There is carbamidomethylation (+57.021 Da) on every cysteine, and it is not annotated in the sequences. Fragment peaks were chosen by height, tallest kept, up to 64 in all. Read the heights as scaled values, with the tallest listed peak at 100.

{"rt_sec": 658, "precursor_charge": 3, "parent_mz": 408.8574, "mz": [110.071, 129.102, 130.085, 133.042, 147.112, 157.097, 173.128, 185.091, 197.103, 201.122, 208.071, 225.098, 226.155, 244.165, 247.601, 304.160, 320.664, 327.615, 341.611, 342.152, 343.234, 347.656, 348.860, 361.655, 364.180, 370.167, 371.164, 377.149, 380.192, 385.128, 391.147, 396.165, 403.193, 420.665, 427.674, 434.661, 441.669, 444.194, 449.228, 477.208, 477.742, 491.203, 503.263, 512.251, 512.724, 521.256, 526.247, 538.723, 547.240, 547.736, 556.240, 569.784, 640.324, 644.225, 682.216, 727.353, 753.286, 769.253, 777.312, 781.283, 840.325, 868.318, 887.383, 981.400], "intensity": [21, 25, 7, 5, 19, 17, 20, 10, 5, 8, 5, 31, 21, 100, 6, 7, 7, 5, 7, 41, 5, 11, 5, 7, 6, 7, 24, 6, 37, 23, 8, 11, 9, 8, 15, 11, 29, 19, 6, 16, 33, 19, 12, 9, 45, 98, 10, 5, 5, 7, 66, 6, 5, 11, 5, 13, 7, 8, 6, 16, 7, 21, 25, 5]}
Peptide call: LSHCSHCVPK [99%]
Modifications: only the fixed ones | Mass error: -2.9 ppm | Intensity explained: 58% | Cleavages seen: 9 of 9 | Neutral mass: 1223.550 Da | Stretches of unproven order: none
Fragment matches: 110.071 = immonium H, 129.102 = y1-H2O, 130.085 = y1-NH3, 133.042 = immonium C(cam), 147.112 = y1, 173.128 = a2, 197.103 = SH-CO internal, 201.122 = b2, 225.098 = SH internal, 226.155 = y2-H2O, 244.165 = y2, 320.664 = y5²⁺, 342.152 = y8³⁺, 343.234 = y3, 361.655 = b6²⁺, 364.180 = y6²⁺, 371.164 = y9³⁺, 385.128 = SHC internal, 441.669 = b7²⁺, 444.194 = y7²⁺, 491.203 = b8²⁺, 503.263 = y4, 512.724 = y8²⁺, 547.240 = y9-H2O²⁺, 556.240 = y9²⁺, 640.324 = y5, 727.353 = y6, 887.383 = y7, 981.400 = b8

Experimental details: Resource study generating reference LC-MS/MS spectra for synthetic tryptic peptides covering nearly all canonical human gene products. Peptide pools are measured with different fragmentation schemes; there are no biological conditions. The sample: run type: standard. Fragmentation was done with HCD. Material: synthetic peptides.